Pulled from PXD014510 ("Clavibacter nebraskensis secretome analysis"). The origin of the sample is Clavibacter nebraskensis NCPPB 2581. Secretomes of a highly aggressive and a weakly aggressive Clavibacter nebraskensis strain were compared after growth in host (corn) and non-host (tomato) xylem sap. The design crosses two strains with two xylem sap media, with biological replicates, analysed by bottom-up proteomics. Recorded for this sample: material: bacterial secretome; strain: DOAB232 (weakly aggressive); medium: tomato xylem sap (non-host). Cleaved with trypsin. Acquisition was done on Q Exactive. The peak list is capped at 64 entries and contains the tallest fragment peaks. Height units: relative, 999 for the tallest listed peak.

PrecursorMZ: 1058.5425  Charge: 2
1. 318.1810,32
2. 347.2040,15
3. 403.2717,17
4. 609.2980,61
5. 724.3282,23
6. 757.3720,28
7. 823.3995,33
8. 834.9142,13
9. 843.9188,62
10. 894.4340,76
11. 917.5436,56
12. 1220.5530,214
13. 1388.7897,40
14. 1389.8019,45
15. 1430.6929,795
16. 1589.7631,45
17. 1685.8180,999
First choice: LGFLPGTPIYYAVDFDATR
Est. probability: 99%
Competing matches: none found
PTMs: none; Chemical formula: C101H146N22O28; Share of listed intensity explained: 89%; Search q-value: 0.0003; Residues whose order the peaks leave open: L1-F3, P5-T7, P8-I9, F15-D16, A17-R19
Explained peaks:
b(3): 318.18
y(3): 347.20
y(5): 609.30
y(6): 724.33
y(13)-H2O++: 757.37
y(7): 823.40
y(8): 894.43
y(10): 1220.55
y(12): 1430.69
y(15): 1685.82